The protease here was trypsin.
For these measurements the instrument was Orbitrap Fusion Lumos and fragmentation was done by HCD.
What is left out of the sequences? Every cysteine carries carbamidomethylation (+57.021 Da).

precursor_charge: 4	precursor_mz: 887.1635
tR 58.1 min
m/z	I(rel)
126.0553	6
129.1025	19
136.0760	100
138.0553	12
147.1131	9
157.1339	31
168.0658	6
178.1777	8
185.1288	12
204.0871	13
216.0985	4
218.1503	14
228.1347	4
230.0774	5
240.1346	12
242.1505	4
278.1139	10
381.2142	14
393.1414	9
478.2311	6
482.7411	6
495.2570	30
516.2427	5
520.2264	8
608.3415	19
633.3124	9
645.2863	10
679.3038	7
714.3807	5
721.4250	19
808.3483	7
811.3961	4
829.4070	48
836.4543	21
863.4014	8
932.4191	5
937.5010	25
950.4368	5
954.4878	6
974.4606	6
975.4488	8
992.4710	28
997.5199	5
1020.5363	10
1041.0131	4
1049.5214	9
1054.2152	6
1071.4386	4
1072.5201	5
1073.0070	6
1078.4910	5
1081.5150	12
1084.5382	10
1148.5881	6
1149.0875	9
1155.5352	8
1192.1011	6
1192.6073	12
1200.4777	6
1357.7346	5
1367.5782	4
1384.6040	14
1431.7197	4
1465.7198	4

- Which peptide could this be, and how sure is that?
  1. AIEKGTNDYYNDPNGNHLTESQM[+15.9949]TDLINYAK (0.99)

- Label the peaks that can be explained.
  147.1131 → y_1
218.1503 → y_2
381.2142 → y_3
495.2570 → y_4
608.3415 → y_5
721.4250 → y_6
836.4543 → y_7
937.5010 → y_8
1084.5382 → y_9
1081.5150 → y_19^2
185.1288 → b_2
714.3807 → b_7
829.4070 → b_8
992.4710 → b_9
1155.5352 → b_10
1384.6040 → b_12
129.1025 → y_1-H2O
478.2311 → y_4-NH3
1020.5363 → y_9-CH4SO
1465.7198 → y_13-CH4SO
1049.5214 → y_19-CH4SO^2
1073.0070 → y_19-NH3^2
811.3961 → b_8-H2O
974.4606 → b_9-H2O
975.4488 → b_9-NH3
1367.5782 → b_12-NH3
157.1339 → a_2
216.0985 → int(TN)
228.1347 → int(IN)
230.0774 → int(ND)
278.1139 → int(YN)
393.1414 → int(NDY)
520.2264 → int(PNGNH)
633.3124 → int(PNGNHL)
136.0760 → Imm-Y